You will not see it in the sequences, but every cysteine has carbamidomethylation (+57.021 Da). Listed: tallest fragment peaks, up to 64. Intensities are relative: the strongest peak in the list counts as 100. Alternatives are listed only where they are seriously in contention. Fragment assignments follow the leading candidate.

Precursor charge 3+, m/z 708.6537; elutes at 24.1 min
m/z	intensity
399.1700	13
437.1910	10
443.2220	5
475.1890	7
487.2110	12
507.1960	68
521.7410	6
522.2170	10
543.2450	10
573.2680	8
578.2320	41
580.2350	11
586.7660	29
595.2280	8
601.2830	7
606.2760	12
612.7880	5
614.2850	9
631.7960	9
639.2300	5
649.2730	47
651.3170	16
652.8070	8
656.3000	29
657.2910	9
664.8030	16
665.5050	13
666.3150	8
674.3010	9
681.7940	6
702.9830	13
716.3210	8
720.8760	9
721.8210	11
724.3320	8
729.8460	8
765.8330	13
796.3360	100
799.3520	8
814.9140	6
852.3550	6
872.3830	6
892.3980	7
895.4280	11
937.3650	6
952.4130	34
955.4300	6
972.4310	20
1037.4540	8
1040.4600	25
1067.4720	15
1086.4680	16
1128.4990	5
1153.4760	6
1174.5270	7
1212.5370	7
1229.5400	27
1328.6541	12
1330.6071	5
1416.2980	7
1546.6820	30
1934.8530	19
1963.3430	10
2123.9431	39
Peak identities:
NTNL internal	443.2220
y4	507.1960
b10++	543.2450
y5	578.2320
b11++	586.7660
b12-H2O++	606.2760
y6	649.2730
b13-NH3++	656.3000
b13++	664.8030
precursor-NH3+++	702.9830
b14-NH3++	729.8460
y7	796.3360
b18++	895.4280
y9	952.4130
b9	972.4310
b10-H2O	1067.4720
b12-NH3	1212.5370
b12	1229.5400
precursor	2123.9431
Sequence: TSPGHYNTNLSGVFAAGDCR
How sure: good
Next best: nothing close
Mods: only the fixed ones | Formula: C89H134N28O31S | Error: -4.6 ppm | Share of listed intensity explained: 55% | Bonds covered: 9 of 19 | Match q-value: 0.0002 | Source protein: Glutamate synthase [NADH] (PDIGIT_LOCUS4190, A0A9W4UBD5) | Protein positions: 2061-2080 | Stretches of unproven order: T1-N9, G17-D18, C19-R20

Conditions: Source species: Periconia digitata. Sample conditions: strain: Y3 (CNCM I-4278); material: mycelium. Digest: trypsin. The mass spectrometer used for acquisition was timsTOF Pro.